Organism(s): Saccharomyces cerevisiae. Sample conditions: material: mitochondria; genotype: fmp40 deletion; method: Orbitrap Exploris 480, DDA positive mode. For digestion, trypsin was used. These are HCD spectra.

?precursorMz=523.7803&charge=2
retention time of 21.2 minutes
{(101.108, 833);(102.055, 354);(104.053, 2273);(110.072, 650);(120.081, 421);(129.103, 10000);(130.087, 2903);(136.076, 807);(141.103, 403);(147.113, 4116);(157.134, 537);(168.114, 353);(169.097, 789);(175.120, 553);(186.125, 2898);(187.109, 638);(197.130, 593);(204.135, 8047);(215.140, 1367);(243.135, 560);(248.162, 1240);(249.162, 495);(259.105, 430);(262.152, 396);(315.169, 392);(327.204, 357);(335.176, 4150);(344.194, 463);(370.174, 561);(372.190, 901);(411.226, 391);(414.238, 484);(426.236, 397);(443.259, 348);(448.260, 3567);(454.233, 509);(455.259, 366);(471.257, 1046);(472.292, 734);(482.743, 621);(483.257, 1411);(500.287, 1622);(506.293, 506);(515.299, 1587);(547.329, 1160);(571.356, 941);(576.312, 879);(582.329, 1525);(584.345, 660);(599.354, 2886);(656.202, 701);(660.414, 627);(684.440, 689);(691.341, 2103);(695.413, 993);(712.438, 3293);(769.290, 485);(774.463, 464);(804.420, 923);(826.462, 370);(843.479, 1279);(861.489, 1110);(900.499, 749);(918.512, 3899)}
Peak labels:
448.260  y(4)
691.341  y(6)
215.140  a(2)
804.420  y(7)
576.312  y(5)
243.135  b(2)
175.120  y(1)
344.194  y(3)-NH3
262.152  y(2)
102.055  a(1)
Proposed sequence: ELIDQSVSR
Probability correct: 90%
Monoisotopic mass: 1045.5404 Da
Precursor mass error: +5.4 ppm
Explained intensity: 13%
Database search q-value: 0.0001
Protein's organism: Saccharomyces cerevisiae
Likely interfering peptide: KGSNLVLMGK (2+), giving y(1) 147.113, b(2) 186.125, y(2) 204.135, y(3) 335.176, b(5) 500.287, y(5) 547.329, b(6) 599.354, y(6) 660.414, b(7) 712.438, b(8) 843.479, y(8) 861.489, b(9) 900.499, y(9) 918.512